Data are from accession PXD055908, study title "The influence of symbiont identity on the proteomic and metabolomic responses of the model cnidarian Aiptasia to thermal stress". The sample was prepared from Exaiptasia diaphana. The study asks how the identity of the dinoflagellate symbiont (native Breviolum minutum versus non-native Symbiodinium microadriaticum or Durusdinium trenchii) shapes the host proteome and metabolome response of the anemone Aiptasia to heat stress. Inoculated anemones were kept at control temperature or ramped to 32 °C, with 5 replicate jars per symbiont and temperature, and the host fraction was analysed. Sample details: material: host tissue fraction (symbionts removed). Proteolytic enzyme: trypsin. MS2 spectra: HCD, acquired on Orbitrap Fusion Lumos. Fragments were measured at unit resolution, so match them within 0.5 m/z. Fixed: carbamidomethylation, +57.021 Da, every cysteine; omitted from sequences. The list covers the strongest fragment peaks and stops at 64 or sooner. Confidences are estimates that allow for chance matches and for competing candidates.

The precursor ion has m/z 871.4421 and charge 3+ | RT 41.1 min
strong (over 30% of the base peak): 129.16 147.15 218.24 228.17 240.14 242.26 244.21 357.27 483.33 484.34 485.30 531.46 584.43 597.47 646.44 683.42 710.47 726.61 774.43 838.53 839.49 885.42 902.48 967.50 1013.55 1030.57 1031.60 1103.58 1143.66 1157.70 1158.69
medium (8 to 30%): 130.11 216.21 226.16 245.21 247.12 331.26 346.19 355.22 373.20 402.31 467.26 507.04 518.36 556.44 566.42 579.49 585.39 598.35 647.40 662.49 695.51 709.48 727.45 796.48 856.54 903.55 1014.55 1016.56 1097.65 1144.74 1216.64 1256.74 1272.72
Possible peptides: {"QKDKNIEQLNEELQQQDEAIAK": "99%"}
Elemental formula: C109H182N32O42
Calculated mass: 2611.3089 Da
Precursor error: -1.7 ppm
Intensity explained: 43%
Cleavages seen: 13 of 21
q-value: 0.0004
Annotation:
y1-H2O or b2++ 129.16
y1 147.15
y2 218.24
b2-NH3 240.14
y3 331.26
b3-NH3 355.22
y4 402.31
b4-NH3 483.33
y5 531.46
y6 646.44
y6 iso1 647.40
b6-H2O 709.48
b6-NH3 710.47
y7 774.43
b7-H2O 838.53
b7-NH3 839.49
b7 856.54
y8 902.48
y8 iso1 903.55
b8-NH3 967.50
y9 1030.57
y9 iso1 1031.60
b9 1097.65
y10 1143.66
y10 iso1 1144.74
y11 1272.72